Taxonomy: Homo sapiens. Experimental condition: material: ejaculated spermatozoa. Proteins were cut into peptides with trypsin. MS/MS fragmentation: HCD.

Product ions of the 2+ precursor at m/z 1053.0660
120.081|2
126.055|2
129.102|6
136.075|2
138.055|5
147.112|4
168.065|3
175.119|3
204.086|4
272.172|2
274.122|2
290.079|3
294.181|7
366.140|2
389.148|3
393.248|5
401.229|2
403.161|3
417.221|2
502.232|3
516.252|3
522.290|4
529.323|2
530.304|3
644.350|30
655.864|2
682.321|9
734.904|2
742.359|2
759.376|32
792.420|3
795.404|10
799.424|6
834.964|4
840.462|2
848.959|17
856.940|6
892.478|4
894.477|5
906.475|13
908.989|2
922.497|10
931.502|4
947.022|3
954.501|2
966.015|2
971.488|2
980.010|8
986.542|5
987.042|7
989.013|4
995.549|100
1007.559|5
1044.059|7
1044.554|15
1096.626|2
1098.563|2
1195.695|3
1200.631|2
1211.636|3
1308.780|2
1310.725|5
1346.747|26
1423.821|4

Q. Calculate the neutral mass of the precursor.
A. Taking the proton mass 1.00728 off the m/z and then multiplying by 2 gives 2104.117 Da.

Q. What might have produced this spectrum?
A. {"DPFRKDPNKLVLC[Carbamidomethyl]EVFK": "confident"}

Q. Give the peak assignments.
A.
* 147.112 = y(1)+ +K
* 294.181 = y(2)+ +F
* 393.248 = y(3)+ +V
* 522.290 = y(4)+ +E
* 682.321 = y(5)+ +C[Carbamidomethyl]
* 795.404 = y(6)+ +L
* 894.477 = y(7)+ +V
* 1007.559 = y(8)+ +L
* 1346.747 = y(11)+ +PNK
* 947.022 = y(15)++
* 995.549 = y(16)++ +P
* 516.252 = b(4)+
* 644.350 = b(5)+ +K
* 759.376 = b(6)+ +D
* 1098.563 = b(9)+ +PNK
* 1310.725 = b(11)+ +LV
* 655.864 = b(11)++
* 792.420 = b(13)++ +LC[Carbamidomethyl]
* 856.940 = b(14)++ +E
* 906.475 = b(15)++ +V
* 980.010 = b(16)++ +F
* 129.102 = y(1)-H2O+
* 986.542 = y(16)-H2O++
* 987.042 = y(16)-NH3++
* 971.488 = b(16)-NH3++
* 1044.059 = p-H2O++
* 1044.554 = p-NH3++
* 274.122 = internal LC[Carbamidomethyl]
* 290.079 = internal C[Carbamidomethyl]E
* 389.148 = internal C[Carbamidomethyl]EV
* 401.229 = internal PFR
* 403.161 = internal LC[Carbamidomethyl]E
* 502.232 = internal VLC[Carbamidomethyl]E
* 529.323 = internal PFRK
* 120.081 = immonium F

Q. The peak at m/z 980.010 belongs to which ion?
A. What appears at m/z 980.010 is b(16)++, namely the first 16 residues (DPFRKDPNKLVLCEVF), charge 2+.